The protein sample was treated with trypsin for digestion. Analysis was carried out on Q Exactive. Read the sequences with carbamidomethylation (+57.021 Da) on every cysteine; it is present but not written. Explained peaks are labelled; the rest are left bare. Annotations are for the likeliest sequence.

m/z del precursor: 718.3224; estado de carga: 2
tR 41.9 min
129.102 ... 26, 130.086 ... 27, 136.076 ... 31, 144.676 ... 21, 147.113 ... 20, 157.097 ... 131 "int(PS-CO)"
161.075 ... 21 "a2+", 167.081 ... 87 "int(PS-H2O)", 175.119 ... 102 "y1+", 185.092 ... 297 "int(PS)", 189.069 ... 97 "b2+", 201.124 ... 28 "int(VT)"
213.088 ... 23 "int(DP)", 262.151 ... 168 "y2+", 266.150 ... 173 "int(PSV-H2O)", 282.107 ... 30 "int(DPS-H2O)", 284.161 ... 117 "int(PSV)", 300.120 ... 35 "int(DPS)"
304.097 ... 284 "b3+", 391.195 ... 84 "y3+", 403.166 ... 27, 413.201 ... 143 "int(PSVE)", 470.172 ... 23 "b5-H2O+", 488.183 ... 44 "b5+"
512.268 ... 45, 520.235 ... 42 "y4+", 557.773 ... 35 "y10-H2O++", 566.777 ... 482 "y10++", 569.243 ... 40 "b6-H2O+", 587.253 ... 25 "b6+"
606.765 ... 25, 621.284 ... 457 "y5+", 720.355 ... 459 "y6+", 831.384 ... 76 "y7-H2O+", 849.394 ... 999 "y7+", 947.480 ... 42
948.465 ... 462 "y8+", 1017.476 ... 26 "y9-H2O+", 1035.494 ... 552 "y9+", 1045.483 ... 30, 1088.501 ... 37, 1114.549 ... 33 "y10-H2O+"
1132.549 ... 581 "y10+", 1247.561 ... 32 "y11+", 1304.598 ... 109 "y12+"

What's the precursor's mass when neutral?
1434.630 Da, the result of (m/z minus 1.00728) times 2.

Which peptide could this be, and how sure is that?
  MGDPSVEVTEESR: 0.99